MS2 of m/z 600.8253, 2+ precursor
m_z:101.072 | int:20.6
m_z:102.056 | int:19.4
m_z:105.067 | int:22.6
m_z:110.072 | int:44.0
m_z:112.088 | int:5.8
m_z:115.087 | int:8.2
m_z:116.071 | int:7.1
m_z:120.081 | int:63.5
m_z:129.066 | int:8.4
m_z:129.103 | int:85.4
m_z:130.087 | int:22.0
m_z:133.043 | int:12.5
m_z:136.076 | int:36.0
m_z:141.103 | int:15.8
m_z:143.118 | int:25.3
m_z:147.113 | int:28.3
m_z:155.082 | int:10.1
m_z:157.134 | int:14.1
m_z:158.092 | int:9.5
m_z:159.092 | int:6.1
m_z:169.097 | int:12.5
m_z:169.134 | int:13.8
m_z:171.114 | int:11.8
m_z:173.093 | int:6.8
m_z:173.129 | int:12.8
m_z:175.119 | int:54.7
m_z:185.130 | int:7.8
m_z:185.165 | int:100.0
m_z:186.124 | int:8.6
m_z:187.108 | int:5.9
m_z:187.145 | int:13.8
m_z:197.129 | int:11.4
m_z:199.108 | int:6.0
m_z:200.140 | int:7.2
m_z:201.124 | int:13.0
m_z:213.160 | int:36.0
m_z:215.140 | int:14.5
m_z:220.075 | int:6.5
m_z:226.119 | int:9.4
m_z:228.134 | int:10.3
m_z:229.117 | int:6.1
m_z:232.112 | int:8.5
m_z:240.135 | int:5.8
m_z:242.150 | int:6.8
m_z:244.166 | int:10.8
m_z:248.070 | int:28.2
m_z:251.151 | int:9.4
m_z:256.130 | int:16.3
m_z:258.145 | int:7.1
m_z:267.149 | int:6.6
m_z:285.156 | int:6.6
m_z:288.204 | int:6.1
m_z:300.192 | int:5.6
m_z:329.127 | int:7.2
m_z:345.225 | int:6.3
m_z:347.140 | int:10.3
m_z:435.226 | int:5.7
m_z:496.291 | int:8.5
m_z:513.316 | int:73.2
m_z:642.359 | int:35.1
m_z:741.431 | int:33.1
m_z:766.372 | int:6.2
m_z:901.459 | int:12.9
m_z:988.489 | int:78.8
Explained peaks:
185.165	a2
988.489	y9
513.316	y5
175.119	y1
213.160	b2
642.359	y6
741.431	y7
102.056	imm E
901.459	y8
133.043	imm C(cam)
347.140	internal VSC(+57.02)
158.092	y1-NH3
226.119	internal PAG
496.291	y5-NH3
329.127	internal VSC(+57.02)-H2O
242.150	internal AGL
345.225	y3
288.204	y2
112.088	imm R-NH3
300.192	b3
Best match: LVSC(+57.02)VEPAGLR
Reliability: confident
PTMs: carbamidomethylation on C4
Elemental formula: C51H89N15O16S
Matched intensity: 43%
Bond coverage: 8 of 10
Protein match: Serine/threonine-protein phosphatase 6 regulatory subunit 2 (PPP6R2, O75170)
Protein positions: 169-179
Residues the ladder does not order: L1-V2, P7-A8

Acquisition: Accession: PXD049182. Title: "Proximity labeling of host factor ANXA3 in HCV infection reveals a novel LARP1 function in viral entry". Recorded for this sample: organism: Homo sapiens; hepatitis C virus; strain: Huh7.5; material: cell lysate streptavidin pull-down; extract: biotinylated proteins, streptavidin enrichment, in-gel trypsin digest. Protease for the digest: trypsin. Tandem mass spectra were obtained on Q Exactive by means of HCD fragmentation.